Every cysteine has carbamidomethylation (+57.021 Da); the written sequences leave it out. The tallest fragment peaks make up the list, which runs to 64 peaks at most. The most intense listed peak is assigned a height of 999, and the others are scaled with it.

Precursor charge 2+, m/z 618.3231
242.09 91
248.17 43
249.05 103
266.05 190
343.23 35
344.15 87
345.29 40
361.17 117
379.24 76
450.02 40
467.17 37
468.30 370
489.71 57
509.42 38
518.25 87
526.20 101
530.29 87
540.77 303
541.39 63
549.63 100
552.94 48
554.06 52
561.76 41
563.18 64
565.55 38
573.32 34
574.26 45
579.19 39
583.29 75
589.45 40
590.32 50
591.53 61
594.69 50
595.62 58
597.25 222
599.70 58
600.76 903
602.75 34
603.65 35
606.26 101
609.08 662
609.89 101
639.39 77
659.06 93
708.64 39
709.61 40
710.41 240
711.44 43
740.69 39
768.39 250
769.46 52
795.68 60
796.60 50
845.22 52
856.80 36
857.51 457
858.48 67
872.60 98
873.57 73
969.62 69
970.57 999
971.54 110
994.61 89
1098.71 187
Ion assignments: y2 +GR[Label:13C(6)15N(4)] = 242.09; y4 +PE = 468.30; y5 +E = 597.25; y6 +L = 710.41; y7 +F = 857.51; y8 +L = 970.57; y9 +Q = 1098.71; b2 +HQ = 266.05; b3 +L = 379.24; b4 +F = 526.20; b5 +L = 639.39; b6 +E = 768.39; b8 +PE = 994.61; b2-H2O = 248.17; b2-NH3 = 249.05; b3-H2O = 361.17; b4-NH3 = 509.42; precursor-H2O^2+ = 609.08; y6 13C = 711.44; b6 13C = 769.46; y7 13C = 858.48; y8 13C = 971.54
Putative peptide: HQLFLEPEGR[Label:13C(6)15N(4)], 99%
Calculated monoisotopic mass: 1234.6334 Da
Precursor mass error: -1.4 ppm
Matched intensity: 57%
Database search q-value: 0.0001
From protein: tRNA uridine 5-carboxymethylaminomethyl modification enzyme MnmG (mnmG, A6QKK1)
Protein positions: 290-299
Residues whose order the peaks leave open: P7-E8, G9-R10

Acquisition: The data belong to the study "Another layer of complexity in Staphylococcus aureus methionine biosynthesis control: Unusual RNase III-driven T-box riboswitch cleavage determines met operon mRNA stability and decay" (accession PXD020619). This sample is of Staphylococcus aureus subsp. aureus str. Newman origin. Digestion enzyme: trypsin. How were the ions fragmented? By CID. Fragment tolerance: 0.5 m/z.